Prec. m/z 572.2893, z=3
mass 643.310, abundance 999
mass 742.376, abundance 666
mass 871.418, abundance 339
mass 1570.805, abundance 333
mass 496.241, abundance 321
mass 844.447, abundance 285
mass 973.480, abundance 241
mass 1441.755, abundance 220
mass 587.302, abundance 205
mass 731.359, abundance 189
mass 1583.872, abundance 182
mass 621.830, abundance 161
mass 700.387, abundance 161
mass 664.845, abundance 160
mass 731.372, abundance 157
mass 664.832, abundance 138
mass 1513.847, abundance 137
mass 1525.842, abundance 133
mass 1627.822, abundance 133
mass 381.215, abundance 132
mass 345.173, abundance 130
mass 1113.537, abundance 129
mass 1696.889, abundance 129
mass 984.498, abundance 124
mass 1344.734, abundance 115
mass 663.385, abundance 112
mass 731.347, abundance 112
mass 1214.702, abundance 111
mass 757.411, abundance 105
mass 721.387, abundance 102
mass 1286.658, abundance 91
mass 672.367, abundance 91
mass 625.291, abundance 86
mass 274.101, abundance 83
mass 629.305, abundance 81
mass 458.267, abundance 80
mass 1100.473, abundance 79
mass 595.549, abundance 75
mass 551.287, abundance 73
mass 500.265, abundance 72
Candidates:
* SGELSKEIEVFDFSK	99%
Modified residues: none
Precursor mass error: -0.0 ppm
Neutral mass: 1713.846 Da
Stretches of unproven order: S5-K6, F13-K15
Fragment matches:
- y5, 643.310
- y6, 742.376
- y7, 871.418
- y13, 1570.805
- y4, 496.241
- b8, 844.447
- b9, 973.480
- y12, 1441.755
- b7, 731.359
- y11 2+, 664.845
- y14, 1627.822
- y3, 381.215
- y9, 1113.537
- y8, 984.498
- y12 2+, 721.387
- y5-H2O, 625.291
- b3, 274.101

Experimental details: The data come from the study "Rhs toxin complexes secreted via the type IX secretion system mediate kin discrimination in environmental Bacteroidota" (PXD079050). Species of origin: Chryseobacterium nematophagum. The study asks how Rhs toxin complexes (RtnA, RtnB, RtnC) of Chryseobacterium nematophagum are secreted and whether secretion depends on the type IX secretion system. Culture supernatant proteins (secretomes) from wild type and a T9SS mutant were compared by label-free proteomics, three replicates each. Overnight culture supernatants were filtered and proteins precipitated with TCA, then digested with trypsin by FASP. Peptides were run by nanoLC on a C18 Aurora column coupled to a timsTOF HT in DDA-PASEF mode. Digestion protease: trypsin. Acquisition instrument: timsTOF HT.